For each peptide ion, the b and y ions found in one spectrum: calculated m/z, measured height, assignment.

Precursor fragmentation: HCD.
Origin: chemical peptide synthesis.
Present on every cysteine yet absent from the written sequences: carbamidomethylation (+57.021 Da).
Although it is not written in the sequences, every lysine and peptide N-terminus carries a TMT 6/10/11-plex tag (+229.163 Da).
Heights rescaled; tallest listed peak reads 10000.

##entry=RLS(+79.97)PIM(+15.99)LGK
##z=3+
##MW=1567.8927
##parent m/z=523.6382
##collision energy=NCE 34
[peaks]
  193.639 (1300) [b1 2+]
  250.181 (800) [b2 2+]
  273.694 (300) [y3 2+]
  333.681 (4199) [b3 2+]
  347.212 (1100) [y4 2+]
  376.276 (3601) [y1]
  386.271 (800) [b1]
  403.754 (300) [y5 2+]
  433.297 (10000) [y2]
  438.749 (3999) [b5 2+]
  452.280 (3201) [y6 2+]
  499.355 (300) [b2]
  512.267 (3301) [b6 2+]
  546.381 (9102) [y3]
  568.809 (400) [b7 2+]
  597.319 (200) [b8 2+]
  693.417 (3401) [y4]
  806.501 (200) [y5]
  903.553 (1400) [y6]
END

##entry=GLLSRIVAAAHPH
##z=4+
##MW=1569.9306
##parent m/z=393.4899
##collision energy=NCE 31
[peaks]
  156.077 (3401) [y1]
  195.598 (2100) [y3 2+]
  231.116 (1100) [y4 2+]
  253.130 (8501) [y2]
  266.635 (700) [y5 2+]
  287.192 (1200) [b1]
  302.154 (300) [y6 2+]
  378.750 (6802) [b5 2+]
  390.188 (800) [y3]
  400.276 (3201) [b2]
  435.292 (4500) [b6 2+]
  440.277 (100) [b11 3+]
  461.226 (1300) [y4]
  484.826 (6401) [b7 2+]
  513.360 (600) [b3]
  520.345 (10000) [b8 2+]
  529.796 (1000) [y10 2+]
  532.263 (1500) [y5]
  555.863 (8599) [b9 2+]
  586.338 (400) [y11 2+]
  591.382 (5698) [b10 2+]
  600.392 (200) [b4]
  603.300 (900) [y6]
  659.911 (200) [b11 2+]
  702.368 (200) [y7]
END

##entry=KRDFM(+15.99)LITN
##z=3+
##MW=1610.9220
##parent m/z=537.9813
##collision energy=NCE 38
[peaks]
  133.061 (10000) [y1]
  234.108 (6069) [y2]
  294.218 (562) [b1 2+]
  372.268 (674) [b2 2+]
  429.782 (4832) [b3 2+]
  460.277 (1349) [y4]
  503.316 (1349) [b4 2+]
  576.834 (8091) [b5 2+]
  633.376 (5957) [b6 2+]
  689.918 (1798) [b7 2+]
  740.442 (450) [b8 2+]
END

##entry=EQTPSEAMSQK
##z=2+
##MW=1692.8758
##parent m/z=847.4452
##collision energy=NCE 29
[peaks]
  359.213 (5200) [b1]
  376.276 (3501) [y1]
  487.271 (5298) [b2]
  504.334 (1300) [y2]
  553.789 (600) [y8 2+]
  588.319 (10000) [b3]
  591.366 (2600) [y3]
  722.407 (1700) [y4]
  772.404 (900) [b5]
  793.444 (3301) [y5]
  901.446 (2600) [b6]
  922.487 (500) [y6]
  972.484 (1500) [b7]
  1103.524 (1300) [b8]
  1106.571 (7798) [y8]
  1190.556 (600) [b9]
  1207.619 (1801) [y9]
  1318.615 (1000) [b10]
  1335.678 (1500) [y10]
END

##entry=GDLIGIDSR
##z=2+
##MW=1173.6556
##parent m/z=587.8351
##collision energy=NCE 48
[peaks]
  175.119 (2400) [y1]
  262.151 (10000) [y2]
  287.192 (500) [b1]
  377.178 (200) [y3]
  402.219 (6699) [b2]
  515.303 (2600) [b3]
  547.283 (200) [y5]
  628.387 (700) [b4]
  685.408 (1100) [b5]
  773.452 (400) [y7]
  913.519 (100) [b7]
END

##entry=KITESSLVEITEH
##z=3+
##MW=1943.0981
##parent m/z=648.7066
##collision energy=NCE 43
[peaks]
  156.077 (10000) [y1]
  285.119 (600) [y2]
  294.218 (700) [b1 2+]
  350.760 (600) [b2 2+]
  386.167 (500) [y3]
  401.284 (500) [b3 2+]
  465.805 (1600) [b4 2+]
  509.321 (2900) [b5 2+]
  552.837 (9102) [b6 2+]
  587.428 (1000) [b1]
  609.379 (4600) [b7 2+]
  658.913 (1400) [b8 2+]
  700.512 (400) [b2]
  723.434 (900) [b9 2+]
  801.560 (100) [b3]
  930.602 (300) [b4]
  1017.634 (200) [b5]
  1104.667 (700) [b6]
  1217.751 (300) [b7]
  1316.819 (100) [b8]
END

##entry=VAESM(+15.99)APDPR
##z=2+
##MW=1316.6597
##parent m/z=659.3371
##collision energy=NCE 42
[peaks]
  175.119 (1899) [y1]
  272.172 (10000) [y2]
  329.239 (800) [b1]
  400.276 (500) [b2]
  529.318 (700) [b3]
  616.350 (600) [b4]
  763.386 (100) [b5]
END

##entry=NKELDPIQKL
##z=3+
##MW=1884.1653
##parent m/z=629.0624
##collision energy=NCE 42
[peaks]
  344.213 (600) [b1]
  351.239 (400) [b2 2+]
  415.760 (2400) [b3 2+]
  472.302 (900) [b4 2+]
  489.360 (1400) [y2]
  529.816 (10000) [b5 2+]
  578.342 (500) [b6 2+]
  617.418 (1899) [y3]
  634.884 (400) [b7 2+]
  698.914 (200) [b8 2+]
  701.471 (200) [b2]
  730.502 (500) [y4]
  827.555 (3601) [y5]
  830.514 (500) [b3]
  942.582 (400) [y6]
  943.598 (300) [b4]
  1055.666 (100) [y7]
  1058.625 (1100) [b5]
END

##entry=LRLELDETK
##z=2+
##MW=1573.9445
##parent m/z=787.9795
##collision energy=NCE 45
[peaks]
  343.254 (10000) [b1]
  376.276 (800) [y1]
  477.323 (300) [y2]
  485.300 (100) [b6 2+]
  499.355 (500) [b2]
  606.366 (500) [y3]
  721.393 (100) [y4]
  741.482 (500) [b4]
  834.477 (200) [y5]
  854.566 (200) [b5]
  969.593 (1600) [b6]
  1076.604 (100) [y7]
  1098.636 (200) [b7]
  1199.683 (100) [b8]
END

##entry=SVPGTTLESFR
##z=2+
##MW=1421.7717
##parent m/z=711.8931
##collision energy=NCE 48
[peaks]
  175.119 (3701) [y1]
  317.202 (10000) [b1]
  322.187 (700) [y2]
  409.219 (2100) [y3]
  416.271 (4399) [b2]
  538.262 (300) [y4]
  570.345 (800) [b4]
  651.346 (300) [y5]
  671.393 (700) [b5]
  752.394 (200) [y6]
  772.440 (700) [b6]
  910.463 (200) [y8]
  1007.516 (800) [y9]
END

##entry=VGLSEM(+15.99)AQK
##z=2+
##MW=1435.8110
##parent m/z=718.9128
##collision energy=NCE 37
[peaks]
  329.239 (10000) [b1]
  376.276 (8354) [y1]
  386.260 (7295) [b2]
  499.344 (7061) [b3]
  504.334 (5176) [y2]
  575.371 (6587) [y3]
  586.376 (4824) [b4]
  715.419 (7295) [b5]
  722.407 (706) [y4]
  851.449 (588) [y5]
  862.454 (1059) [b6]
  933.491 (823) [b7]
  938.481 (1412) [y6]
  1061.550 (1059) [b8]
  1108.587 (1647) [y8]
END

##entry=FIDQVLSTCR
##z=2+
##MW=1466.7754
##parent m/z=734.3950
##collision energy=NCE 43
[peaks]
  175.119 (5298) [y1]
  335.150 (1500) [y2]
  377.239 (8101) [b1]
  436.197 (1000) [y3]
  490.323 (2800) [b2]
  523.229 (1600) [y4]
  605.350 (10000) [b3]
  636.313 (1500) [y5]
  733.408 (8501) [b4]
  735.382 (900) [y6]
  832.477 (3999) [b5]
  863.440 (6899) [y7]
  945.561 (900) [b6]
  978.467 (1500) [y8]
  1032.593 (300) [b7]
  1091.551 (1400) [y9]
END

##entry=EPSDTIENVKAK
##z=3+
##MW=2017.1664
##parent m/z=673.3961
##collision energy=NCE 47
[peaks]
  359.213 (10000) [b1]
  376.276 (4500) [y1]
  402.789 (400) [y3 2+]
  447.313 (4700) [y2]
  452.323 (300) [y4 2+]
  456.266 (600) [b2]
  509.345 (700) [y5 2+]
  543.298 (500) [b3]
  573.866 (500) [y6 2+]
  630.408 (300) [y7 2+]
  658.325 (5898) [b4]
  680.932 (500) [y8 2+]
  759.372 (2300) [b5]
  781.961 (200) [y10 2+]
  804.571 (1200) [y3]
  830.488 (500) [y11 2+]
  872.456 (700) [b6]
  903.639 (300) [y4]
  1001.499 (800) [b7]
  1017.682 (300) [y5]
  1115.542 (800) [b8]
  1146.725 (300) [y6]
  1214.610 (400) [b9]
END

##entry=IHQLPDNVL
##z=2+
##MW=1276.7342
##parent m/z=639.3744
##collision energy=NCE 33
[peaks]
  132.102 (200) [y1]
  231.170 (500) [y2]
  343.254 (1000) [b1]
  361.232 (2500) [b4 2+]
  409.758 (300) [b5 2+]
  467.271 (2400) [b6 2+]
  480.313 (2000) [b2]
  524.293 (7900) [b7 2+]
  557.293 (1700) [y5]
  573.827 (3501) [b8 2+]
  608.372 (5000) [b3]
  670.377 (100) [y6]
  721.456 (10000) [b4]
  933.536 (500) [b6]
  1047.578 (900) [b7]
END